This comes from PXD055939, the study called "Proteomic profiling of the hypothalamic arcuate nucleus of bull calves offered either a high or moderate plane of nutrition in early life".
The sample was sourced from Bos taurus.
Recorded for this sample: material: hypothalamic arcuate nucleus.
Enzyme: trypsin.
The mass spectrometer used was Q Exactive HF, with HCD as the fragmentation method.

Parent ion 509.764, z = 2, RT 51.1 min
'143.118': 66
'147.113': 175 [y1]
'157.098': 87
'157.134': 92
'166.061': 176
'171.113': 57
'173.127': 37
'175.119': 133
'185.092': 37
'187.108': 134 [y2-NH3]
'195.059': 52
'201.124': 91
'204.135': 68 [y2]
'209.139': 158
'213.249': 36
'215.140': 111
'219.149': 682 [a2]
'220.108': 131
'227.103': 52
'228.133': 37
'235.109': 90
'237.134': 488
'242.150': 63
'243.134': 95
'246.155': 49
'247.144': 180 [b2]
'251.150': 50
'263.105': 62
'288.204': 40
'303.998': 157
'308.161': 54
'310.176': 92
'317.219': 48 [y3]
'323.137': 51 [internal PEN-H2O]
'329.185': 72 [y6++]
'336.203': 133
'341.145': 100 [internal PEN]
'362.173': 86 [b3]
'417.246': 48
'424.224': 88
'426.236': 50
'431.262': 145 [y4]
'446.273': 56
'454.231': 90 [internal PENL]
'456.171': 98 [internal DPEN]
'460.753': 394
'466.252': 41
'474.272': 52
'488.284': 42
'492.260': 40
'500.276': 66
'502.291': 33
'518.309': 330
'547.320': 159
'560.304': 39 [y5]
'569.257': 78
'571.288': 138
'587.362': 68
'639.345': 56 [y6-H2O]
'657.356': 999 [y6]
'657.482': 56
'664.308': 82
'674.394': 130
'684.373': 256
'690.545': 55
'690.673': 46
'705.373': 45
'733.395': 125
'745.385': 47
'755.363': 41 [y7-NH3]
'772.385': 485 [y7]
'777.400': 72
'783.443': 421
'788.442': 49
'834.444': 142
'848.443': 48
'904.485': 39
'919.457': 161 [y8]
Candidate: VFDPENLGK (99%)
Modifications: none
Formula: C46H71N11O15
Calculated mass: 1017.5131 Da
Intensity explained: 38%
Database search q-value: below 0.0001
Source protein: Aspartoacylase (ASPA, P46446)
Organism: Bos taurus
Neutral mass: 1017.513 Da
Likely co-fragmented peptide: VHVIFNYK/2 at m/z 510.29, with b2 237.13, y2 310.18, b3 336.20, y4 571.29, y5 684.37, y6 783.44